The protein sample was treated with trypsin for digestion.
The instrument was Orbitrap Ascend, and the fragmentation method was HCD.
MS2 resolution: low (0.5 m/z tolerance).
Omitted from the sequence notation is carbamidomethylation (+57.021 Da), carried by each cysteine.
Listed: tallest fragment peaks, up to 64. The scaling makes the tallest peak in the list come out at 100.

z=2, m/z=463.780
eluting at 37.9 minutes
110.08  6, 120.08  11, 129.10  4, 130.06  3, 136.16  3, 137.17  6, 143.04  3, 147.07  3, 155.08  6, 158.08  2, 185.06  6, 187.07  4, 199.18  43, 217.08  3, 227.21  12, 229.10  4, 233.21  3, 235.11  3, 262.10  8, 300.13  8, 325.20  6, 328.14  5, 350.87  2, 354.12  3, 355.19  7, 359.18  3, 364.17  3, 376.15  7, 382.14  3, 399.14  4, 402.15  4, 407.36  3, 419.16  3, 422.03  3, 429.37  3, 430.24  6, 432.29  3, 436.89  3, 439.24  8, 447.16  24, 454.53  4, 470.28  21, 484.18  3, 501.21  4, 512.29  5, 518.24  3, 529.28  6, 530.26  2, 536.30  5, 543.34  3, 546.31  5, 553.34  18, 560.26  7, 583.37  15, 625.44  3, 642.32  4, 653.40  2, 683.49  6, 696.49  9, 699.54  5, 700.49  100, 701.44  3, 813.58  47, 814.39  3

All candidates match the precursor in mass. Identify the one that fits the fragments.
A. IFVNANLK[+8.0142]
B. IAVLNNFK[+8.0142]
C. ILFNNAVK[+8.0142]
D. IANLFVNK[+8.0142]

ILFNNAVK[+8.0142], candidate C. Matched b and y ion counts: 5 for A, 6 for B, 9 for C and 4 for D.

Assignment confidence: almost certain, 99%
Peak assignments:
155.08	y1
325.20	y3
439.24	y4
553.34	y5
700.49	y6
813.58	y7
227.21	b2
137.17	y1-18
536.30	y5-17
470.28	b4-18
199.18	a2
120.08	F immonium
701.44	y6+i
814.39	y7+i